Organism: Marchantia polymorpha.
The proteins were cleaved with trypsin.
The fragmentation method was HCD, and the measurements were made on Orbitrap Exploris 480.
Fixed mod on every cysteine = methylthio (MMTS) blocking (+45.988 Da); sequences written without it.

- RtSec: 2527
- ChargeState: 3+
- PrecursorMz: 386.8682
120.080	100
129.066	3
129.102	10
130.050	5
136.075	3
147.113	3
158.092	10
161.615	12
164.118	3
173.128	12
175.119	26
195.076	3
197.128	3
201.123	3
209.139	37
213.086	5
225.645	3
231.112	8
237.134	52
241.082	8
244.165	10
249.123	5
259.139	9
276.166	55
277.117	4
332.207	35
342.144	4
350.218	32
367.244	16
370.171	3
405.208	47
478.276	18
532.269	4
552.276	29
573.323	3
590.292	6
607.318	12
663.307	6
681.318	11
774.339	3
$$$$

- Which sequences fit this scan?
  HVIQEFETR, 99%

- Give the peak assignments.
  175.119  y1
276.166  y2
405.208  y3
552.276  y4
681.318  y5
237.134  b2
350.218  b3
478.276  b4
607.318  b5
158.092  y1-NH3
259.139  y2-NH3
663.307  y5-H2O
332.207  b3-H2O
590.292  b5-NH3
209.139  a2
249.123  int(EF-CO)
277.117  int(EF)
120.080  immonium F